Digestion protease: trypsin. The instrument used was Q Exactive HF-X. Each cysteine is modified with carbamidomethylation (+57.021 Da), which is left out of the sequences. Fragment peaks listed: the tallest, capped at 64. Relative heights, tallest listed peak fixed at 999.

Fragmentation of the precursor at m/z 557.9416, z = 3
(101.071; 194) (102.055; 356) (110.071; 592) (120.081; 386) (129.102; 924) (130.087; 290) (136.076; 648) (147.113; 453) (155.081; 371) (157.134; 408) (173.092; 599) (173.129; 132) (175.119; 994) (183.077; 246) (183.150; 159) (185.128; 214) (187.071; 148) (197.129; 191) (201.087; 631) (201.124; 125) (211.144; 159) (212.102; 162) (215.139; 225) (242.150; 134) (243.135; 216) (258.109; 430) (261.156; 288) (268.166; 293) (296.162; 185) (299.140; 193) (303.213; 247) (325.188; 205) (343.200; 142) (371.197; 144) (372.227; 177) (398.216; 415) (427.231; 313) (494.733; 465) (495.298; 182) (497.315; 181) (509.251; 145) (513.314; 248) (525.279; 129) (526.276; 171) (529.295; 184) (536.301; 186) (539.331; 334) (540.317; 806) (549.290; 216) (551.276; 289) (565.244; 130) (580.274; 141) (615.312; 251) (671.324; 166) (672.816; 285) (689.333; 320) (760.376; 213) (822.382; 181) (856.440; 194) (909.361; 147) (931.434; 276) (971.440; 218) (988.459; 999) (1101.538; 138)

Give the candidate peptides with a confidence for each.
EAIEGAIGGNAYQHNK [firm]

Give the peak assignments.
  101.071 imm. Q
  102.055 a1
  110.071 imm. H
  129.102 y1-H2O
  130.087 y1-NH3
  136.076 imm. Y
  147.113 y1
  157.134 AI-CO internal
  173.092 a2
  183.077 b2-H2O
  185.128 AI internal
  187.071 EG internal
  201.087 b2
  215.139 IE-CO internal
  242.150 GAI internal
  243.135 IE internal
  258.109 EGA internal
  261.156 y2
  296.162 b3-H2O
  398.216 y3
  494.733 y9++
  509.251 y4-NH3
  526.276 y4
  551.276 y10++
  615.312 y12++
  671.324 y13-NH3++
  689.333 y5
  760.376 y6
  931.434 y8
  971.440 y9-NH3
  988.459 y9
  1101.538 y10

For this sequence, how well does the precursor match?
With a calculated m/z of 557.9410, the error comes to +1.0 ppm.

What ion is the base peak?
The peak at m/z 988.459 belongs to y9, i.e. the last 9 residues (GGNAYQHNK), charge 1+.

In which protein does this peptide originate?
Dynein light chain Tctex-type 1 (DPMN_013075, A0A9D4N882, Dreissena polymorpha), residues 23 to 38.

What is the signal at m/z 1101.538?
The peak at m/z 1101.538 is y10: the last 10 residues (IGGNAYQHNK), charge 1+.